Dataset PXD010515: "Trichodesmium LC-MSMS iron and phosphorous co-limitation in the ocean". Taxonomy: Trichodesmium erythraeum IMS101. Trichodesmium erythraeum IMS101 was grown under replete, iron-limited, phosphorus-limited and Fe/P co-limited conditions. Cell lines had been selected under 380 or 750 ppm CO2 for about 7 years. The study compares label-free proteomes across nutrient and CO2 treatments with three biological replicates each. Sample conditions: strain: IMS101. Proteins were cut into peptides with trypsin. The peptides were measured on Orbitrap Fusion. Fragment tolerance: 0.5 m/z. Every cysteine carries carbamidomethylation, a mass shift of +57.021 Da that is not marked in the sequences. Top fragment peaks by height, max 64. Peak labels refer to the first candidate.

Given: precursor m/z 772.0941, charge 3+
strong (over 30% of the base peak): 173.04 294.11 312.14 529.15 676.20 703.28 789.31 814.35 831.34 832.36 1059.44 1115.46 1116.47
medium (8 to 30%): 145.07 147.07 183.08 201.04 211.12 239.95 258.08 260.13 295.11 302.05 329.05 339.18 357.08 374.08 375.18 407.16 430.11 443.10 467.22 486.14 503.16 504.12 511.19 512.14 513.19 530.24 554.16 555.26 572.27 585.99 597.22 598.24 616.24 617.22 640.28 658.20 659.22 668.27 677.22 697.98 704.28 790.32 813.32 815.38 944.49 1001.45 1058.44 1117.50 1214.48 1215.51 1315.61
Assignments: 147.07 y1 +K; 260.13 y2 +I; 374.08 y3 +N; 503.16 y4 +E; 616.24 y5 +L; 703.28 y6 +S; 831.34 y7 +Q; 944.49 y8 +I; 1001.45 y9 +G; 1058.44 y10 +G; 1115.46 y11 +G; 1214.48 y12 +V; 1315.61 y13 +T; 173.04 b2 +TA; 302.05 b3 +E; 430.11 b4 +Q; 529.15 b5 +V; 676.20 b6 +F; 789.31 b7 +I; 357.08 y3-NH3; 486.14 y4-NH3; 813.32 y7-H2O; 814.35 y7-NH3; 511.19 b5-H2O; 145.07 a2; 658.20 b6-H2O or y13^2; 617.22 y5 M+1; 677.22 b6 M+1; 704.28 y6 M+1; 790.32 b7 M+1; 815.38 y7-NH3 M+1; 1116.47 y11 M+1; 1215.51 y12 M+1
Peptide call: TAEQVFIPLTVGGGIQSLENIK
ID confidence: 0.99
Modifications: none; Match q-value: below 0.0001; Protein match: Imidazole glycerol phosphate synthase subunit HisF (hisF, Q114P8); Residues: 69-90; Protein's organism: Trichodesmium erythraeum; Neutral mass: 2313.260 Da; Stretches of unproven order: T1-A2, P8-L9